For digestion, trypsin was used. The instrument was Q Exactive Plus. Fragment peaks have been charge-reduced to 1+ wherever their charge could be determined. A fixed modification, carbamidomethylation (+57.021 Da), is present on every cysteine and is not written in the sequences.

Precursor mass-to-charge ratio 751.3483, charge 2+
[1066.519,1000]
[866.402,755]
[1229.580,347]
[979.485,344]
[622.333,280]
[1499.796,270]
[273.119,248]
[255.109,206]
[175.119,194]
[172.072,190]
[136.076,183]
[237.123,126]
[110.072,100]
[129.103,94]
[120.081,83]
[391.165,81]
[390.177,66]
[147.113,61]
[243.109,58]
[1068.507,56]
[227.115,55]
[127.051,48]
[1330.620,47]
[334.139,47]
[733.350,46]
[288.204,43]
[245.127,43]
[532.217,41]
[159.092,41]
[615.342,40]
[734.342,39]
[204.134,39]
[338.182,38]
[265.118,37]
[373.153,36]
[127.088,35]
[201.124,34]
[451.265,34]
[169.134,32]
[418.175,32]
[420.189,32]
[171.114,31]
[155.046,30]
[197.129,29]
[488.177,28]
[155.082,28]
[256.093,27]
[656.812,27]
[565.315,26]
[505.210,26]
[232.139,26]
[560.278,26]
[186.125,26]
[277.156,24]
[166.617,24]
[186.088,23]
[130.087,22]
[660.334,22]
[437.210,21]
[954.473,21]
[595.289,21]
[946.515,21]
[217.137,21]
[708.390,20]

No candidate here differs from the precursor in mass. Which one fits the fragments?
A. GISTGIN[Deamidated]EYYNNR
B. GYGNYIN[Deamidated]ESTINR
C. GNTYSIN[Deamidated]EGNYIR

Selected: C, GNTYSIN[Deamidated]EGNYIR. Matching b and y ions: 2 for A, 1 for B and 12 for C.

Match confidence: probable, 95%
Peaks accounted for: 136.076 (Y immonium) | 155.046 (b2-NH3) | 172.072 (b2) | 175.119 (y1) | 201.124 (int. SI) | 237.123 (int. TY-CO) | 245.127 (a3) | 255.109 (b3-H2O) | 256.093 (b3-NH3) | 265.118 (int. TY) | 273.119 (b3) | 277.156 (int. YI) | 288.204 (y2) | 418.175 (b4-H2O) | 451.265 (y3) | 505.210 (b5-H2O) | 565.315 (y4) | 622.333 (y5) | 656.812 (y11-H2O++) | 734.342 (y6-NH3) | 866.402 (y7) | 979.485 (y8) | 1066.519 (y9) | 1229.580 (y10) | 1330.620 (y11)